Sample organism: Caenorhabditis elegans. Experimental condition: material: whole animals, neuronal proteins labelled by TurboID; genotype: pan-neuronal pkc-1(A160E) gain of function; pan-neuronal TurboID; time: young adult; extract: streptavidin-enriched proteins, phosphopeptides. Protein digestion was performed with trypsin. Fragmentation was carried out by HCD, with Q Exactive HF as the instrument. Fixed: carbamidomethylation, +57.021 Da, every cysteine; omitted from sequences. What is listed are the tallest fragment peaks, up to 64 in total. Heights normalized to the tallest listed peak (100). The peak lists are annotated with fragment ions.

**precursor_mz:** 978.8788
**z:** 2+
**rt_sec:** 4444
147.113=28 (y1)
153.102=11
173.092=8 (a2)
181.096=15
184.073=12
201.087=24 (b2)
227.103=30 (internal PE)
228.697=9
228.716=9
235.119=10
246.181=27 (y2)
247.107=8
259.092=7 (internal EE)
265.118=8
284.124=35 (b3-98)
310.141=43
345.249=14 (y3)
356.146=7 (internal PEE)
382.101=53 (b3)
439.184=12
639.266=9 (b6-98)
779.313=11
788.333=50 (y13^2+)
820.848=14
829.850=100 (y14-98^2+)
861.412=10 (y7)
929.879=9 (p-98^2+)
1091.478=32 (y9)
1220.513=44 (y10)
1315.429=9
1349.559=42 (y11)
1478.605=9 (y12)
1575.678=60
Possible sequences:
1. AET(ph)PEEEDDEEEEVVK [99%]
Modifications: phosphorylation on T3 | Precursor error: +1.1 ppm | Intensity explained: 70% | Protein match: Chromo domain-containing protein (cec-5, Q19973) | Protein positions: 246-261